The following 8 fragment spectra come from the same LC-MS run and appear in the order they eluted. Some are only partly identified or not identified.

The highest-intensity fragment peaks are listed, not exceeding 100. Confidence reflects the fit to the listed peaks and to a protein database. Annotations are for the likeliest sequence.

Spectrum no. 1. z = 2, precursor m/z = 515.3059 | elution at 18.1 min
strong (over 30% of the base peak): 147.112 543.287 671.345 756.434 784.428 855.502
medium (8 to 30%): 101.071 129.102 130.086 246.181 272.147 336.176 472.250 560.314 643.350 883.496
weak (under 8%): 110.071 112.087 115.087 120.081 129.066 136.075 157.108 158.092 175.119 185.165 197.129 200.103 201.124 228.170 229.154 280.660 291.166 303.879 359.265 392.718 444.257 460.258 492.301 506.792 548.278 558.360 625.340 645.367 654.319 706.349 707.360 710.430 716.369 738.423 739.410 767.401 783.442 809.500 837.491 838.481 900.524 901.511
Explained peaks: y1 +K at 147.112 | y2 +V at 246.181 | y3 +L at 359.265 | y5 +AQ at 558.360 | b4 at 472.250 | b5 +A at 543.287 | b5²⁺ at 272.147 | b6 +Q at 671.345 | b6²⁺ at 336.176 | b7 +L at 784.428 | b7²⁺ at 392.718 | b8 +V at 883.496 | y1-H2O at 129.102 | y1-NH3 at 130.086 | y2-H2O at 228.170 | y2-NH3 at 229.154 | b6-NH3 at 654.319 | b7-NH3 at 767.401 | a4 at 444.257 | a6 at 643.350 | a7 at 756.434 | a8 at 855.502 | precursor-NH3²⁺ at 506.792 | AQ internal at 200.103 | TV internal at 201.124 | imm. Q at 101.071 | imm. R-NH3 at 112.087
Peptide candidates:
  RS[Formyl]TVAQLVK	about even, 55%
  RST[Formyl]VAQLVK	less likely, 35%
Precursor neutral mass: 1028.597 Da

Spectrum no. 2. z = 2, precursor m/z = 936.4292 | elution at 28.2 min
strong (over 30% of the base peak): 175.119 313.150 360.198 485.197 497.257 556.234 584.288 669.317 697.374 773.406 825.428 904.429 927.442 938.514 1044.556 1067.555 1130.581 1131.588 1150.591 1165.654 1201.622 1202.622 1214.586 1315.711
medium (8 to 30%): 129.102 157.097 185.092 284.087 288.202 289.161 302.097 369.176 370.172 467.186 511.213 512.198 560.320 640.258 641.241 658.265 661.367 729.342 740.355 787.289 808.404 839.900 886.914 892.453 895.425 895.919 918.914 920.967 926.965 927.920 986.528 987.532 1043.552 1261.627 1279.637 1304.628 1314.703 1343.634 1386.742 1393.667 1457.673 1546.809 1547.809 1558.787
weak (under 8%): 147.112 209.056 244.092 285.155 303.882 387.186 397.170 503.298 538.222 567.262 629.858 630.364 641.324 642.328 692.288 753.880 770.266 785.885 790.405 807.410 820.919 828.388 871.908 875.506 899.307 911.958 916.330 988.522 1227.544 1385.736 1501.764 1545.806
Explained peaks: y1 +R at 175.119 | y2 +N at 289.161 | y3 +A at 360.198 | y4 +H at 497.257 | y5 +S at 584.288 | y6 +L at 697.374 | y7 +Q at 825.428 | y8 +I at 938.514 | y9 +E at 1067.555 | y10 +M[Oxidation] at 1214.586 | y11 +E at 1343.634 | y12 +N at 1457.673 | y12²⁺ at 729.342 | y13²⁺ +L at 785.885 | y15²⁺ +GD at 871.908 | b3 +EGD at 302.097 | b6 +LNE at 658.265 | y5-NH3 at 567.262 | y7-NH3 at 808.404 | y10-CH4SO at 1150.591 | y11-CH4SO at 1279.637 | y13-CH4SO²⁺ at 753.880 | b3-H2O at 284.087 | b4-H2O at 397.170 | b5-H2O at 511.213 | b5-NH3 at 512.198 | b6-H2O at 640.258 | b6-NH3 at 641.241 | b7-H2O at 787.289 | b8-H2O at 916.330 | precursor-CH4SO²⁺ at 904.429 | precursor-NH3²⁺ at 927.920
Peptide candidates:
  EGDLNEM[Oxidation]EIQLSHANR	almost certain, 99%
Theoretical neutral mass: 1870.8479 Da; Precursor neutral mass: 1870.844 Da; Termini: one end was not made by the enzyme; Residues the ladder does not order: G2-D3

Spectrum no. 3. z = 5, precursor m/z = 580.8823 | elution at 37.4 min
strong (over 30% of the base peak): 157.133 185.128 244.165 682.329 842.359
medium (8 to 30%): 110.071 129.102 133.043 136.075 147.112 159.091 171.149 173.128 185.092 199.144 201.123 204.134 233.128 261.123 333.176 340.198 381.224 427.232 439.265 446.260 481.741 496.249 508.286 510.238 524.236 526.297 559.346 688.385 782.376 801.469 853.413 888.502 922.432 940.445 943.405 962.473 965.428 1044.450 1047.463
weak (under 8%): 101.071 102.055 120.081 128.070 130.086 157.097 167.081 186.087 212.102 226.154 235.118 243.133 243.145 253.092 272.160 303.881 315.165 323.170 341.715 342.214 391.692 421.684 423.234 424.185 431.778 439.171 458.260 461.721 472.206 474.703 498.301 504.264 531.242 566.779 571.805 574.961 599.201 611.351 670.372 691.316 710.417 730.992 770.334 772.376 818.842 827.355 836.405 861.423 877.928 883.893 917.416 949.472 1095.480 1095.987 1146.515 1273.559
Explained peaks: y1 +K at 147.112 | y2 +P at 244.165 | y3 +H at 381.224 | y4 +D at 496.249 | y5 +W at 682.329 | y6 +C[Carbamidomethyl] at 842.359 | y6²⁺ at 421.684 | y7 +T at 943.405 | y7²⁺ at 472.206 | y8 +T at 1044.450 | y10 +TQ at 1273.559 | y12²⁺ +HE at 770.334 | y13²⁺ +N at 827.355 | y14²⁺ +I at 883.893 | y15²⁺ +Y at 965.428 | y17²⁺ +PY at 1095.480 | b2 +AI at 185.128 | b3 +S at 272.160 | b6 +PNK at 611.351 | b7 +V at 710.417 | y1-H2O at 129.102 | y1-NH3 at 130.086 | y2-H2O at 226.154 | y13-NH3²⁺ at 818.842 | a2 at 157.133 | SP-CO internal at 157.097 | SP-H2O internal at 167.081 | IS-CO internal at 173.128 | SP internal at 185.092 | IS internal at 201.123 | PN internal at 212.102 | PY-CO internal at 233.128 | HP internal at 235.118 | NK internal at 243.145 | DH internal at 253.092 | PY internal at 261.123 | PNK internal at 340.198 | NKV internal at 342.214 | PYY internal at 424.185 | SPNK internal at 427.232 | WDH internal at 439.171 | PNKV internal at 439.265 | C[Carbamidomethyl]WDH internal at 599.201 | imm. Q at 101.071 | imm. E at 102.055 | imm. H at 110.071 | imm. C(cam) at 133.043 | imm. Y at 136.075 | imm. W at 159.091 | y17²⁺ iso1 at 1095.987
Peptide candidates:
  AISPNKVPYYINHETQTTC[Carbamidomethyl]WDHPK via the M+1 peak	almost certain, 99%
Theoretical neutral mass: 2898.3759 Da; Precursor neutral mass: 2899.375 Da (M+1 peak); Residues the ladder does not order: A1-I2, P4-K6, P8-Y9, H13-E14, T15-Q16

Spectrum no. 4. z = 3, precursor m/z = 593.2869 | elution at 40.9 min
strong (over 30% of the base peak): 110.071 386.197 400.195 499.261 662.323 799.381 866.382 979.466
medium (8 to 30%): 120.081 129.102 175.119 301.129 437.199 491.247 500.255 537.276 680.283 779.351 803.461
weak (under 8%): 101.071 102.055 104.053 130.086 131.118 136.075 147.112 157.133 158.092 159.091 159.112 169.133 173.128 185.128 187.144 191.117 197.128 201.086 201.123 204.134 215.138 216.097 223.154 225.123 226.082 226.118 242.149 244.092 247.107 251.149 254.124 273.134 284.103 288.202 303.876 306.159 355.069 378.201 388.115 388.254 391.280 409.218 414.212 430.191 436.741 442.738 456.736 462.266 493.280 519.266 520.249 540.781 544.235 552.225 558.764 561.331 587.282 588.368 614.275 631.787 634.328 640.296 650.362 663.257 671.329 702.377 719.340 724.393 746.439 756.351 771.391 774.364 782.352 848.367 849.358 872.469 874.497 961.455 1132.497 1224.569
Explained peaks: y1 +R at 175.119 | y2 +M at 306.159 | y3 +M at 437.199 | y4 +N[Deamidated] at 552.225 | y5 +Q at 680.283 | y6 +V at 779.351 | y7 +S at 866.382 | y8 +I at 979.466 | y9²⁺ +H at 558.764 | y10²⁺ +Y at 640.296 | b4 at 499.261 | b5 +Y at 662.323 | b6 +H at 799.381 | b6²⁺ at 400.195 | b7²⁺ +I at 456.736 | b8²⁺ +S at 500.255 | b11²⁺ +VQN[Deamidated] at 671.329 | y1-NH3 at 158.092 | y5-NH3 at 663.257 | y7-H2O at 848.367 | y7-NH3 at 849.358 | y8-H2O at 961.455 | y10-NH3²⁺ at 631.787 | b2-NH3 at 254.124 | b6-NH3 at 782.352 | b8-H2O²⁺ at 491.247 | b9-H2O²⁺ at 540.781 | a5 at 634.328 | a6 at 771.391 | precursor-H2O³⁺ at 587.282 | IS-CO internal at 173.128 | IS internal at 201.123 | QN[Deamidated]-CO internal at 216.097 | HI-CO internal at 223.154 | QN[Deamidated] internal at 244.092 | HI internal at 251.149 | YH-CO internal at 273.134 | YH internal at 301.129 | YHI internal at 414.212 | SVQN[Deamidated] internal at 430.191 | imm. Q at 101.071 | imm. M at 104.053 | imm. H at 110.071 | imm. Y at 136.075
Peptide candidates:
  NRLDYHISVQN[Deamidated]MMR	almost certain, 99%
Theoretical neutral mass: 1776.8400 Da; Precursor neutral mass: 1776.839 Da; Residues the ladder does not order: N1-D4

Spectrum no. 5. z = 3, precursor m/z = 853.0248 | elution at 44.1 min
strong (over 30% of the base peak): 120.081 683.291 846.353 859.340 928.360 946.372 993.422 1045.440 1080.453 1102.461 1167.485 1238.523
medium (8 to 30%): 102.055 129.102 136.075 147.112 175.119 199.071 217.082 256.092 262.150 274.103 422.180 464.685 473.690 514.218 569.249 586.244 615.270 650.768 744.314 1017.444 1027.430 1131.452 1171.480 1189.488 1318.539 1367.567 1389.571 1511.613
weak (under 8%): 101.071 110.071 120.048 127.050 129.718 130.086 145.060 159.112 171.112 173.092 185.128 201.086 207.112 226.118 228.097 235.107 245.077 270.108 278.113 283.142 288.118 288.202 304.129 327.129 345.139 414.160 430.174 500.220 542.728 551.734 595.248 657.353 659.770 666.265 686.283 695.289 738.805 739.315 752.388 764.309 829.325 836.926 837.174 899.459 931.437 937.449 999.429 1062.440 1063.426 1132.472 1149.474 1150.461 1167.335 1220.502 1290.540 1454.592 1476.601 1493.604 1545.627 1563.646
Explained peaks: y1 +R at 175.119 | y2 +S at 262.150 | y3 +C[Carbamidomethyl] at 422.180 | y4 +F at 569.249 | y5 +N at 683.291 | y6 +Y at 846.353 | y7 +F at 993.422 | y8 +S at 1080.453 | y9 +S at 1167.485 | y10 +A at 1238.523 | y11 +E at 1367.567 | y12 +S at 1454.592 | y13 +G at 1511.613 | b5 at 615.270 | b6 +E at 744.314 | b7 +D at 859.340 | b7²⁺ at 430.174 | b8 +S at 946.372 | b8²⁺ at 473.690 | b9 +V at 1045.440 | b10 +G at 1102.461 | b10²⁺ at 551.734 | b11 +S at 1189.488 | b11²⁺ at 595.248 | b12 +E at 1318.539 | b12²⁺ at 659.770 | b13 +A at 1389.571 | b13²⁺ at 695.289 | b14 +S at 1476.601 | b14²⁺ at 738.805 | b15 +S at 1563.646 | y5-NH3 at 666.265 | y6-NH3 at 829.325 | y8-H2O at 1062.440 | y8-NH3 at 1063.426 | y9-H2O at 1149.474 | y9-NH3 at 1150.461 | y10-H2O at 1220.502 | y13-H2O at 1493.604 | b2-NH3²⁺ at 120.081 | b8-H2O at 928.360 | b8-H2O²⁺ at 464.685 | b9-H2O at 1027.430 | b9-H2O²⁺ at 514.218 | b10-H2O²⁺ at 542.728 | b11-H2O at 1171.480 | b11-H2O²⁺ at 586.244 | b12-H2O²⁺ at 650.768 | b13-H2O²⁺ at 686.283 | b15-H2O at 1545.627 | a9 at 1017.444 | a12 at 1290.540 | GS-H2O internal at 127.050 | GS internal at 145.060 | EA-CO internal at 173.092 | SE-H2O internal at 199.071 | EA internal at 201.086 | SF-CO internal at 207.112 | SE internal at 217.082 | SF internal at 235.107 | ED internal at 245.077 | GSE-H2O internal at 256.092 | SEA-H2O internal at 270.108 | GSE internal at 274.103 | YN internal at 278.113 | SEA internal at 288.118 | GSEA internal at 345.139 | imm. E at 102.055 | imm. Y at 136.075
Peptide candidates:
  VREDDEDSVGSEASSFYNFC[Carbamidomethyl]SR via the M+1 peak	almost certain, 99%
Theoretical neutral mass: 2555.0507 Da; Precursor neutral mass: 2556.053 Da (M+1 peak); Residues the ladder does not order: V1-D5

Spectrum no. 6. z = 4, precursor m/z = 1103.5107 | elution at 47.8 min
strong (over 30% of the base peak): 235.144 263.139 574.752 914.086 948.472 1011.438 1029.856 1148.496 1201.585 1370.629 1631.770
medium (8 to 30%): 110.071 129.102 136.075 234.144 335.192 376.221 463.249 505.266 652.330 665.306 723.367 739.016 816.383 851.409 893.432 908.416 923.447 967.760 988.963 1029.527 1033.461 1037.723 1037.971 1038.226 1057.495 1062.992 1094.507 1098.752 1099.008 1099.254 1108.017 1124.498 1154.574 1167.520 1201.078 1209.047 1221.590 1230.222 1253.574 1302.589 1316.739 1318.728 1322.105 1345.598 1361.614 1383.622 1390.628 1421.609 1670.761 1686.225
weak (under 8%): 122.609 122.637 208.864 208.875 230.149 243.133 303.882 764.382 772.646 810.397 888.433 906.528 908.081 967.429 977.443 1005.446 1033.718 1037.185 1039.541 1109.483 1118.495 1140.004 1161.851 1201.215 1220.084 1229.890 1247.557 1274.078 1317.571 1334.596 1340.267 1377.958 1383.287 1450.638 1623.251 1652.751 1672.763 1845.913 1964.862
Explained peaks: y2 +SK at 234.144 | y3 +T at 335.192 | y4 +Q at 463.249 | y6 +SD at 665.306 | y7 +V at 764.382 | y8 +S at 851.409 | y9 +C[Carbamidomethyl] at 1011.438 | y10 +H at 1148.496 | y10²⁺ at 574.752 | y11 +V at 1247.557 | y12 +S at 1334.596 | y13 +S at 1421.609 | y15 +PL at 1631.770 | y15²⁺ at 816.383 | y17 +TL at 1845.913 | y17²⁺ at 923.447 | y18²⁺ +M at 988.963 | y19²⁺ +H at 1057.495 | y20²⁺ +T at 1108.017 | y20³⁺ at 739.016 | y22²⁺ +SD at 1209.047 | y24²⁺ +PE at 1322.105 | y25²⁺ +P at 1370.629 | y25³⁺ at 914.086 | y26²⁺ +C[Carbamidomethyl] at 1450.638 | y26³⁺ at 967.429 | y31²⁺ at 1686.225 | y31³⁺ at 1124.498 | y34³⁺ +STK at 1229.890 | y35³⁺ +A at 1253.574 | y36³⁺ +F at 1302.589 | y37³⁺ +E at 1345.598 | y38³⁺ +I at 1383.287 | y38⁴⁺ at 1037.723 | b2 +YV at 263.139 | b3 +I at 376.221 | b4 +E at 505.266 | b5 +F at 652.330 | b6 +A at 723.367 | b7 +S at 810.397 | b9 +TK at 1039.541 | b15 at 1670.761 | y1-H2O at 129.102 | y12-NH3 at 1317.571 | y25-H2O²⁺ at 1361.614 | b8-H2O at 893.432 | b15-H2O at 1652.751 | b21-H2O²⁺ at 1140.004 | b23-H2O²⁺ at 1274.078 | b30-NH3²⁺ at 1623.251 | a2 at 235.144 | precursor-H2O⁴⁺ at 1098.752 | precursor-NH3⁴⁺ at 1099.008 | TK internal at 230.149 | IE internal at 243.133 | imm. H at 110.071 | imm. Y at 136.075 | y26³⁺ iso1 at 967.760 | y38⁴⁺ iso1 at 1037.971 | y38⁴⁺ iso2 at 1038.226 | precursor-NH3⁴⁺ iso1 at 1099.254 | y34³⁺ iso1 at 1230.222 | y38³⁺ iso1 at 1383.622
Peptide candidates:
  YVIEFASTKPASESC[Carbamidomethyl]PPESDTHMTLPLSSVHC[Carbamidomethyl]SVSDQTSK via the M+1 peak	almost certain, 99%
Theoretical neutral mass: 4409.0138 Da; Precursor neutral mass: 4410.014 Da (M+1 peak); Residues the ladder does not order: Y1-V2, T8-K9, P10-S14, P17-E18, S19-D20, T24-L25, P26-L27, S35-D36, S39-K40

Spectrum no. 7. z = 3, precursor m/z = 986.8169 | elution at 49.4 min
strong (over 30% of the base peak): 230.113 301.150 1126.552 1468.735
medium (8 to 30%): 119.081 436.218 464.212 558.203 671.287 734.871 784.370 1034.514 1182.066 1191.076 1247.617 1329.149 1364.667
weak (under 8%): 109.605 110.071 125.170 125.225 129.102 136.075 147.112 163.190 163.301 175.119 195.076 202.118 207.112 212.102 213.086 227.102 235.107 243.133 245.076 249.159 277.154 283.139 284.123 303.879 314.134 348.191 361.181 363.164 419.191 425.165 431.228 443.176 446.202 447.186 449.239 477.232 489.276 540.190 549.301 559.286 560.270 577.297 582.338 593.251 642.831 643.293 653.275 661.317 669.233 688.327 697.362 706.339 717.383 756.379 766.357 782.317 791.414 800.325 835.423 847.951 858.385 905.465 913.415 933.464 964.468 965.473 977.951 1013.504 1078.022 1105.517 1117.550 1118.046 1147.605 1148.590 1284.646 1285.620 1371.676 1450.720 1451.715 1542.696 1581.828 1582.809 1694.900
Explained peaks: y1 +R at 175.119 | y3 +GE at 361.181 | y4 +K at 489.276 | y6 +VE at 717.383 | y8 +SE at 933.464 | y9 +T at 1034.514 | y11 +HL at 1284.646 | y11²⁺ at 642.831 | y12 +S at 1371.676 | y13 +P at 1468.735 | y13²⁺ at 734.871 | y14 +I at 1581.828 | y14²⁺ at 791.414 | y15 +L at 1694.900 | y15²⁺ at 847.951 | y16²⁺ +D at 905.465 | y18²⁺ +SE at 1013.504 | y19²⁺ +E at 1078.022 | y20²⁺ +P at 1126.552 | y21²⁺ +E at 1191.076 | y22²⁺ +L at 1247.617 | y23²⁺ +Y at 1329.149 | y24²⁺ +A at 1364.667 | b2 +TQ at 230.113 | b3 +A at 301.150 | b4 +Y at 464.212 | b5 +L at 577.297 | b6 +E at 706.339 | y13-H2O at 1450.720 | y13-NH3 at 1451.715 | y20-H2O²⁺ at 1117.550 | y20-NH3²⁺ at 1118.046 | y21-H2O²⁺ at 1182.066 | b2-H2O at 212.102 | b2-NH3 at 213.086 | b3-H2O at 283.139 | b3-NH3 at 284.123 | b4-H2O at 446.202 | b4-NH3 at 447.186 | b5-H2O at 559.286 | b5-NH3 at 560.270 | b6-H2O at 688.327 | a2 at 202.118 | a4 at 436.218 | a5 at 549.301 | AY-CO internal at 207.112 | EP internal at 227.102 | AY internal at 235.107 | LE internal at 243.133 | ED internal at 245.076 | YL-CO internal at 249.159 | YL internal at 277.154 | PES internal at 314.134 | AYL internal at 348.191 | QAY internal at 363.164 | EPES internal at 443.176 | AYLE internal at 477.232 | PESED internal at 558.203 | PESEDL internal at 671.287 | imm. H at 110.071 | imm. Y at 136.075
Peptide candidates:
  TQAYLEPESEDLIPSHLTSEVEKGER via the M+1 peak	almost certain, 99%
Theoretical neutral mass: 2956.4302 Da; Precursor neutral mass: 2957.429 Da (M+1 peak); Residues the ladder does not order: T1-Q2, S9-E10, H16-L17, S19-E20, V21-E22, G24-E25

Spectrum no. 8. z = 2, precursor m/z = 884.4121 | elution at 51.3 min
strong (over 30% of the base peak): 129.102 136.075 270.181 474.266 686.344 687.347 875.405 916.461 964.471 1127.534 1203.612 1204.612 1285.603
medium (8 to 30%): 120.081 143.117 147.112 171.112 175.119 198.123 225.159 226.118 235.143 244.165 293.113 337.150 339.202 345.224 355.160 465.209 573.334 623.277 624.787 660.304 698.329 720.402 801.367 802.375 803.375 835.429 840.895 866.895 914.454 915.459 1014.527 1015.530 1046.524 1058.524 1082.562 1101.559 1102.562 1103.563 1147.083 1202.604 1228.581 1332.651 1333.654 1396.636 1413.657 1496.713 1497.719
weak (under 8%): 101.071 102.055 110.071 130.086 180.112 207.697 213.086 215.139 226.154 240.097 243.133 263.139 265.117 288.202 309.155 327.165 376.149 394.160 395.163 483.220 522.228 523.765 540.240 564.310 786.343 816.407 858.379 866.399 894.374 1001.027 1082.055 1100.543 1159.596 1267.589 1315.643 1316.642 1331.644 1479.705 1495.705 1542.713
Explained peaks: y1 +R at 175.119 | y2 +L at 288.202 | y3 +G at 345.224 | y4 +E at 474.266 | y5 +V at 573.334 | y6 +F at 720.402 | y7 +D at 835.429 | y8 +E at 964.471 | y9 +Y at 1127.534 | y10 +T at 1228.581 | y11 +G at 1285.603 | y12 +Q at 1413.657 | y13 +E at 1542.713 | b2 +N[Ammonia-loss]K at 226.118 | b3 +E at 355.160 | b4 +Q at 483.220 | b5 +G at 540.240 | y11-H2O at 1267.589 | y12-NH3 at 1396.636 | y12-H2O²⁺ at 698.329 | b3-H2O at 337.150 | b4-H2O at 465.209 | b5-H2O at 522.228 | b6-H2O at 623.277 | b7-H2O at 786.343 | a2 at 198.123 | a3 at 327.165 | precursor-H2O²⁺ at 875.405 | TYE-H2O internal at 376.149 | TYE internal at 394.160 | imm. Q at 101.071 | imm. E at 102.055 | imm. F at 120.081 | imm. Y at 136.075
Peptide candidates:
  N[Ammonia-loss]KEQGTYEDFVEGLR	about even, 50%
Precursor neutral mass: 1766.810 Da

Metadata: Sample organism: Homo sapiens. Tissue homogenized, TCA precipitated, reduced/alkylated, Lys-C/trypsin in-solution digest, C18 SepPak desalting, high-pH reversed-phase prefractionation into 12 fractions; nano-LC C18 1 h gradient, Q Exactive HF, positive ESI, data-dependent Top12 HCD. Recorded for this sample: material: right atrium biopsy; clinical group: mitral valve regurgitation; fraction: 12. The protease here was trypsin. Precursor fragmentation: HCD.